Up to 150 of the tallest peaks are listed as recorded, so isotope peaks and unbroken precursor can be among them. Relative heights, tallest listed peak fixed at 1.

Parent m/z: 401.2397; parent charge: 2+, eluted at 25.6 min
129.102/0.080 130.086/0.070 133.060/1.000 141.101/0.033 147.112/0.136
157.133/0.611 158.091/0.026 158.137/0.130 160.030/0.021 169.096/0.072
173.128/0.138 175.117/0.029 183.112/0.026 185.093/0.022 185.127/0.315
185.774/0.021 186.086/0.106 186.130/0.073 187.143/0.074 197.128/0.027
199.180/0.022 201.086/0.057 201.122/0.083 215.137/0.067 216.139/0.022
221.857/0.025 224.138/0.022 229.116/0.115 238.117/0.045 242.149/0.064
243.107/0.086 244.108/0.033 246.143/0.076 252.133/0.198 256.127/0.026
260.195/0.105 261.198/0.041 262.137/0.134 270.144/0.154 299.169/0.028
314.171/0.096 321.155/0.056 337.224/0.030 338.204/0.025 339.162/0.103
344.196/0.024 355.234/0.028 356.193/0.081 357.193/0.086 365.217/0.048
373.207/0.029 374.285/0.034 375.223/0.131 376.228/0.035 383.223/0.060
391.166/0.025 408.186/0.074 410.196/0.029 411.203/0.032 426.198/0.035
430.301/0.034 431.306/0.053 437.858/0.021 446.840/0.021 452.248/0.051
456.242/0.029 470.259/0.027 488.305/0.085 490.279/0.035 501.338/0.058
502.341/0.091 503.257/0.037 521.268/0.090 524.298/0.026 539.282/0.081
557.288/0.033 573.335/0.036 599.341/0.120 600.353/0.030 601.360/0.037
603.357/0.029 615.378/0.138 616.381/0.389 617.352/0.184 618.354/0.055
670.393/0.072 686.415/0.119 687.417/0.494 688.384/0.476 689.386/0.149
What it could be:
1. IAEILDK 99%
Modified residues: none | Elemental formula: C36H64N8O12 | Precursor error: +0.6 ppm | Explained intensity: 34% | Backbone bonds with an ion: 6 of 6 | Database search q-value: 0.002 | Observed mass: 800.465 Da | Order not fixed by the main ion series: none
Labelled peaks: y1-18 at 129.102, y1-17 at 130.086, y1 at 147.112, a2 at 157.133, a2 iso1 at 158.137, b2 at 185.127, b2 iso1 at 186.130, y2 at 262.137, b3 at 314.171, y3 at 375.223, y3 iso1 at 376.228, y4 at 488.305, y5-18 at 599.341, y5 at 617.352, y5 iso1 at 618.354, y6 at 688.384, y6 iso1 at 689.386

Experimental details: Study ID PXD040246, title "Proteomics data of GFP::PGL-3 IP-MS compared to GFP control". The sample originates from Caenorhabditis elegans. Experimental condition: material: embryos; treatment: heat stress (26 °C); extract: GFP-Trap immunoprecipitation. Protein digestion was performed with trypsin. The mass spectrometer used was Orbitrap Exploris 480, with HCD as the fragmentation method.